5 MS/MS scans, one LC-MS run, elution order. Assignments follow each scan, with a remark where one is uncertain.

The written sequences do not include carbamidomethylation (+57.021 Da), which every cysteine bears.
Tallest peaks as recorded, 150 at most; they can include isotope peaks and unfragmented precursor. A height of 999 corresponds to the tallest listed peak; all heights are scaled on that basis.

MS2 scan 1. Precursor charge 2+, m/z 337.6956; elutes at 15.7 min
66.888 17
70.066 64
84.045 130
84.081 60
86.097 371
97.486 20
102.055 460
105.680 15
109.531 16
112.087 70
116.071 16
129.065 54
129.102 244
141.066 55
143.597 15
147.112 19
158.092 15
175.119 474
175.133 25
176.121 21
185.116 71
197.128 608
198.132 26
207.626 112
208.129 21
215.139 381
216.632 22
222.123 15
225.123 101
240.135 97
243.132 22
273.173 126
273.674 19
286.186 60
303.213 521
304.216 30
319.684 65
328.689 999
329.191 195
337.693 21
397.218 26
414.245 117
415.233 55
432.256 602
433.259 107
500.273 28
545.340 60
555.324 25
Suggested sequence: no reliable match

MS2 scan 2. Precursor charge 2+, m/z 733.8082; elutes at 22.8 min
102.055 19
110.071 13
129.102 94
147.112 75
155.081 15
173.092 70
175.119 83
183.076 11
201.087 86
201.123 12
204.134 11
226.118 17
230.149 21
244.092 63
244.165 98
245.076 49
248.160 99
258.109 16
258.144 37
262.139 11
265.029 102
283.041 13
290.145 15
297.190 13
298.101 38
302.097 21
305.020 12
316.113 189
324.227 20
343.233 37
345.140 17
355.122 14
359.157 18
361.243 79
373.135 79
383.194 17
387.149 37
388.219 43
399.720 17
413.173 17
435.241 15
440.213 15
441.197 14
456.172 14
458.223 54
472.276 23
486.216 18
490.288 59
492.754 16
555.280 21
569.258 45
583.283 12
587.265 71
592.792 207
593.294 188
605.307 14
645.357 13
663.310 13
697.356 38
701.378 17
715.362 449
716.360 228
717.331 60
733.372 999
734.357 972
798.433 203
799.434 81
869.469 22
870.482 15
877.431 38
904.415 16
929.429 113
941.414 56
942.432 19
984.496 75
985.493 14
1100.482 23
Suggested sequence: not identified

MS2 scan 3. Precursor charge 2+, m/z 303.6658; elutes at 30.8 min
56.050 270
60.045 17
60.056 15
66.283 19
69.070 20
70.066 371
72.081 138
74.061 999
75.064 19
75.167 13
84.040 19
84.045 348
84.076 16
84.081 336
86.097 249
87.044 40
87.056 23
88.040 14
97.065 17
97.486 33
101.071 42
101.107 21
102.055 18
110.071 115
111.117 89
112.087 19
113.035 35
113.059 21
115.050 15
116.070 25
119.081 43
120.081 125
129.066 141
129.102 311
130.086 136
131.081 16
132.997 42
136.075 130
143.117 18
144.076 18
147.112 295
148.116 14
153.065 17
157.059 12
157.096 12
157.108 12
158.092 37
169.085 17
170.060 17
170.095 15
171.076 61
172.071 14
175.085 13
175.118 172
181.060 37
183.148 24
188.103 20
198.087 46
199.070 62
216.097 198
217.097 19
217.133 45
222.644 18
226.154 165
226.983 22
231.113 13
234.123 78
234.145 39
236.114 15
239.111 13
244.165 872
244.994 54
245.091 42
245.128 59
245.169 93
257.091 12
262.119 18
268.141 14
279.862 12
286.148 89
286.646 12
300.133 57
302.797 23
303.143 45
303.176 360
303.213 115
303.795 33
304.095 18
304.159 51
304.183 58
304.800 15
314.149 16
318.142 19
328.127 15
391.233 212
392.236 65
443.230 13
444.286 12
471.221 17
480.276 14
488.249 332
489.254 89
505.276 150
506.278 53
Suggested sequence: unassigned

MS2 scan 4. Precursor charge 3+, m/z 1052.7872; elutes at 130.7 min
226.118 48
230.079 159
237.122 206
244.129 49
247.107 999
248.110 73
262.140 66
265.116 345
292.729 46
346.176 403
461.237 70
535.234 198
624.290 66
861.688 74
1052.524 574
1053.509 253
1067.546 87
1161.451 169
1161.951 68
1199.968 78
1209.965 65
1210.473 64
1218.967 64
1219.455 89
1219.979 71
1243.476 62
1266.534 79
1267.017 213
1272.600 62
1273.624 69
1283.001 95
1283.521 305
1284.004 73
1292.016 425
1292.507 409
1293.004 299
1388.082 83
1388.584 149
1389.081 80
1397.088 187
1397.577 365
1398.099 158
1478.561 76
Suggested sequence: unidentified

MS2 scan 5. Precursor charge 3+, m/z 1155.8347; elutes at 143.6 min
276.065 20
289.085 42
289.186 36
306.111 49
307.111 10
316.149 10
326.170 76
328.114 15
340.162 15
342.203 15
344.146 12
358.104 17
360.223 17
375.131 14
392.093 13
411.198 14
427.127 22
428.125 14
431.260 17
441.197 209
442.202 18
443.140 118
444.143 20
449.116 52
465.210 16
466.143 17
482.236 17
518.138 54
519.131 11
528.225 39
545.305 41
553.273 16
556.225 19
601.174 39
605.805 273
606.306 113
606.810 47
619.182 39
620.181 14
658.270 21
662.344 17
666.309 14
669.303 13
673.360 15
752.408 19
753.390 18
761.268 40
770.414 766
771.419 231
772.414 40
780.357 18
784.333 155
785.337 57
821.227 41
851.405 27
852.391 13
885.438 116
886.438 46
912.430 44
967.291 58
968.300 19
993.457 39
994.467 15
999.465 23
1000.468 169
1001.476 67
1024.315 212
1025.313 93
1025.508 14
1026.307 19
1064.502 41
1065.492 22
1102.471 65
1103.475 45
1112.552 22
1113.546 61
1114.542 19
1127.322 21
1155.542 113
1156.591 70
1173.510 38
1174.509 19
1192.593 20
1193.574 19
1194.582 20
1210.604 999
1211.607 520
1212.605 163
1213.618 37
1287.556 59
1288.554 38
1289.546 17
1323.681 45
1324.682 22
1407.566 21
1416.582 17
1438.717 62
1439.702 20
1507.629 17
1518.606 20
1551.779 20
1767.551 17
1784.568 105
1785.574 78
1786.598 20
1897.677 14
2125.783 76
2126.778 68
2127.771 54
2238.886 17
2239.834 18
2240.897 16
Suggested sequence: no peptide assigned

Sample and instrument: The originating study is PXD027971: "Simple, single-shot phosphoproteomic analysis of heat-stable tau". Species listed for the study: Macaca mulatta and Rattus norvegicus. The sample was digested using trypsin. Data were collected on Q Exactive.